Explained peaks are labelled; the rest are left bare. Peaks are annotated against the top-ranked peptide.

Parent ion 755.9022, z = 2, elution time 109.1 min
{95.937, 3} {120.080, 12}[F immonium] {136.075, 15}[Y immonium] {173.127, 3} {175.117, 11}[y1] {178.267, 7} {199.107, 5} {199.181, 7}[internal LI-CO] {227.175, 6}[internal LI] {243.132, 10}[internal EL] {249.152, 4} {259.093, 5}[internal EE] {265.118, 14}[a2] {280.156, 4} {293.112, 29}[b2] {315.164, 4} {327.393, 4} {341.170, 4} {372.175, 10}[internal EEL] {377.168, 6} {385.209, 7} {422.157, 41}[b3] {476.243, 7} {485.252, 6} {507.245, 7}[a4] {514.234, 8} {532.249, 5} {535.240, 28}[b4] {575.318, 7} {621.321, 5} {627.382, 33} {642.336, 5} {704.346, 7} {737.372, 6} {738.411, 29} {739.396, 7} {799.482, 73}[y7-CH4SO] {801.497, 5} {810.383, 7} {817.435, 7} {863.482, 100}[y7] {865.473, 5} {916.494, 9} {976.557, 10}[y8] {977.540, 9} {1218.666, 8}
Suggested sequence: YEELIPFLLM(ox)AR (90%)
Modifications: oxidation on M10
Theoretical neutral mass: 1509.7901 Da
Mass error: -0.2 ppm
Backbone bonds with an ion: 5 of 11
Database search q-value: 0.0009

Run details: Sample details: organism: Saccharomyces cerevisiae. Proteolysis was carried out with trypsin. Peptides were fragmented with HCD.